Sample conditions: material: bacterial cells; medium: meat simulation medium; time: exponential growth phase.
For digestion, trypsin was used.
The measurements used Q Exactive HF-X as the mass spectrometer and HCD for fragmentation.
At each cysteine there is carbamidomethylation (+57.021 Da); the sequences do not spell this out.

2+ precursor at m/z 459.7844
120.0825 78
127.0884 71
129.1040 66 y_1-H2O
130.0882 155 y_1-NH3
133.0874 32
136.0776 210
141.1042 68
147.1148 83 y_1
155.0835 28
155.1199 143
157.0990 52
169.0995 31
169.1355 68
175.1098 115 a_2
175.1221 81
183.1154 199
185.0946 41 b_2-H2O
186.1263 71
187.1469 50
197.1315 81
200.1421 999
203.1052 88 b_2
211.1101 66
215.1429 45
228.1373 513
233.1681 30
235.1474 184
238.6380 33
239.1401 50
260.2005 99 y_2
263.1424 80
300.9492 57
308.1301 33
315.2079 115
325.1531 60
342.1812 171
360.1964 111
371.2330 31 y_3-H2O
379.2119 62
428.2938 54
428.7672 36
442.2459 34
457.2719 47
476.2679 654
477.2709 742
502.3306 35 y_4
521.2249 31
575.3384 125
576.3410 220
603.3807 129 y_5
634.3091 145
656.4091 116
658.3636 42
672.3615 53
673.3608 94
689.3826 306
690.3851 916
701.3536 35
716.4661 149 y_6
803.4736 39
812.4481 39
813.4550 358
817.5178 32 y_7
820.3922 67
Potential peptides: {"TTLTIEIK": "90%"}
Chemical formula: C41H75N9O14 | Error: +11.9 ppm | Share of listed intensity explained: 11% | Species: Carnobacterium maltaromaticum | Neutral mass: 917.554 Da | Residues the ladder does not order: I5-E6